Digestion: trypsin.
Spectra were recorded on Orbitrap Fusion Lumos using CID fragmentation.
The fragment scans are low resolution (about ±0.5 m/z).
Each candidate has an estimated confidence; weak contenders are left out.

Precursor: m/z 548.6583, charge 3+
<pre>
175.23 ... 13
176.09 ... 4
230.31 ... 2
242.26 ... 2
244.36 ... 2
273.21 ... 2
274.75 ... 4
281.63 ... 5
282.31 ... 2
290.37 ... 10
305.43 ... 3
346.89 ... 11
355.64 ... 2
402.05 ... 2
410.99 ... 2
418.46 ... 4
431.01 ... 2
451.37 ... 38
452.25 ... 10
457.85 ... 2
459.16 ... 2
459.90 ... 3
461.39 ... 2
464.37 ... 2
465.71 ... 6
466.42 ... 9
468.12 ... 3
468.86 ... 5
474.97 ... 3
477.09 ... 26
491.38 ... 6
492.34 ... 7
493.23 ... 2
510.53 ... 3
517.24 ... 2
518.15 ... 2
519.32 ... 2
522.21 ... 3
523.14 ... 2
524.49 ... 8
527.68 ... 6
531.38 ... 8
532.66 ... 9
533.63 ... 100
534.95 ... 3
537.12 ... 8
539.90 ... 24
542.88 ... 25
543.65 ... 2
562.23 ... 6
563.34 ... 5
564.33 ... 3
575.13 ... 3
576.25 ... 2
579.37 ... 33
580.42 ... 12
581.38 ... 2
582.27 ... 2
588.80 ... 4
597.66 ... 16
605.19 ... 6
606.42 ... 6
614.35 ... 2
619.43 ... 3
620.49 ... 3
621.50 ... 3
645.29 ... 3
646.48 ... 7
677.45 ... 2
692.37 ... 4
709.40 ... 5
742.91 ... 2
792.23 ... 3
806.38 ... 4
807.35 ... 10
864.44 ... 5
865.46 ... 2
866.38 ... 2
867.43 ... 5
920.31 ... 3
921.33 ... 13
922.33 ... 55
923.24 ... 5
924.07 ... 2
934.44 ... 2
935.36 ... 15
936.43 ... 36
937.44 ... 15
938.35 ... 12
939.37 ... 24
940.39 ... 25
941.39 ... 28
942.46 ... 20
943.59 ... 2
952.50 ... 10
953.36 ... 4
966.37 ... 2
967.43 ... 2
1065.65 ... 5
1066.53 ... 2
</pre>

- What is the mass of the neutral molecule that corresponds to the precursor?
  It comes to 1642.953 Da, via (m/z − 1.00728) × 3.

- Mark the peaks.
  y1 +K[TMTpro] 451.37
y2 +Q 579.37
y2++ 290.37
y3++ +L 346.89
y4++ +Q 410.99
y5 +D 935.36
y6++ +Q 532.66
b3 +[TMTpro]-LYQ 709.40
b5 +DQ 952.50
b5++ 477.09
b6 +L 1065.65
b6++ 533.63
b7++ +Q 597.66
b6-H2O++ 524.49
parent-H2O+++ 542.88
y1 iso1 452.25
y2 iso1 580.42
b5 iso1 953.36
b6 iso1 1066.53

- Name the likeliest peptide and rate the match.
  1) [TMTpro]-LYQDQLQK[TMTpro], probability 99%

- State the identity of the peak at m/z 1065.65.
  mz=1065.65; ion=b6; description=the first 6 residues (LYQDQL), charge 1+